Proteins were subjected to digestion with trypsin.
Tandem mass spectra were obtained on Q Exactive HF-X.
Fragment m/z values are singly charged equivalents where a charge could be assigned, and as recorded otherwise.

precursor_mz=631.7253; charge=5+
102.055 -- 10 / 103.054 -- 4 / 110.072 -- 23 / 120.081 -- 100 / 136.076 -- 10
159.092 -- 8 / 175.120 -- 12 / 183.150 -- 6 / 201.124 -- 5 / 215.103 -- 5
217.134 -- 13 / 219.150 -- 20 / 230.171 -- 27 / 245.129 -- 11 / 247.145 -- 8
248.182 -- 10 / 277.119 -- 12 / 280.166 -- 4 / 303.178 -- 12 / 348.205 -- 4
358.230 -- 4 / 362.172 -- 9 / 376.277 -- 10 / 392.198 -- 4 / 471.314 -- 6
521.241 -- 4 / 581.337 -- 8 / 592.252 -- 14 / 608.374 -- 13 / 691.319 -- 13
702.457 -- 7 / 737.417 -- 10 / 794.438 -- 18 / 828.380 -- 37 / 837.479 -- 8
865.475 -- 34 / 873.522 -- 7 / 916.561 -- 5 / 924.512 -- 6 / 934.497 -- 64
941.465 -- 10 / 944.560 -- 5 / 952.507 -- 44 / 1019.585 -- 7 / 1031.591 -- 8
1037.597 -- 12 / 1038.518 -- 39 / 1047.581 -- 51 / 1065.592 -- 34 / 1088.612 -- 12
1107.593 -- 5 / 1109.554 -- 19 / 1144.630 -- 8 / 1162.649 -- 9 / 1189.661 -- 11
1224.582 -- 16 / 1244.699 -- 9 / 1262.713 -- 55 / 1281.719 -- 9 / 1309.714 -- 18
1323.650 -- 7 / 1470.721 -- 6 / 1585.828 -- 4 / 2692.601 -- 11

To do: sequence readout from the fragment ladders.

A precursor at m/z 631.7253 with charge 5+ means a neutral mass of 3153.590 Da.

y ions read from the C-terminal end; the starting point is water plus a proton (19.018):
y1 175.120: +156.102 = R
y2 303.178: +128.058 = Q
y4 592.252: +289.074 = tentatively C(+57.02) + E, order unknown
y5 691.319: +99.067 = V
y6 828.380: +137.061 = H
y7 941.465: +113.085 = L/I
y8 1038.518: +97.053 = P
y9 1109.554: +71.036 = A
y10 1224.582: +115.028 = D
y11 1323.650: +99.068 = V
y12 1470.721: +147.071 = F
MH+ exceeds the last y ion by 1683.88, corresponding to an open gap

b ions: N-terminus first, starting mass one proton (1.007):
b1 358.230: +357.223 = Q with the terminal +229.16
b2 471.314: +113.084 = L/I
b3 608.374: +137.060 = H
b4 737.417: +129.043 = E
b5 794.438: +57.021 = G
b6 865.475: +71.037 = A
b7 952.507: +87.032 = S
b8 1065.592: +113.085 = L/I
b9 1162.649: +97.057 = P
b10 1309.714: +147.065 = F
b12 1585.828: +276.114 = tentatively E + F, order unknown

The complement of y 1470.721 lies 99.06 from b 1585.828: V

Reading, N- to C-terminus: [+229.1629]-QLHEGASLPF(276.114 Da)VFVDAPLHV(289.074 Da)QR (unresolved stretches are given as masses). Mass does not tell L from I, so L stands for either.

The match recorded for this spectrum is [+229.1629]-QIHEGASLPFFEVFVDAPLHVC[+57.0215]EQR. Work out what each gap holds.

FE weighs 276.111, for the gap of 276.114.
C[+57.0215]E weighs 289.073, for the gap of 289.074.
Total: 3153.591 Da calculated, 3153.590 Da from the precursor.

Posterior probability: 0.99
What each peak is:
- immonium E, 102.055
- immonium H, 110.072
- immonium F, 120.081
- y1, 175.120
- int SL, 201.124
- int VD, 215.103
- int PF-CO, 217.134
- int VF-CO, 219.150
- intact tag, 230.171
- int PF, 245.129
- int VF, 247.145
- int FE, 277.119
- y2, 303.178
- int PLH, 348.205
- b1, 358.230
- int FVD, 362.172
- int PFF, 392.198
- b2, 471.314
- int PFFE, 521.241
- y4, 592.252
- b3, 608.374
- y5, 691.319
- b4, 737.417
- b5, 794.438
- y6, 828.380
- a6, 837.479
- b6, 865.475
- a7, 924.512
- b7-H2O, 934.497
- y7, 941.465
- b7, 952.507
- a8, 1037.597
- y8, 1038.518
- b8-H2O, 1047.581
- b8, 1065.592
- y9, 1109.554
- b9-H2O, 1144.630
- b9, 1162.649
- y10, 1224.582
- a10, 1281.719
- b10, 1309.714
- y11, 1323.650
- y12, 1470.721
- b12, 1585.828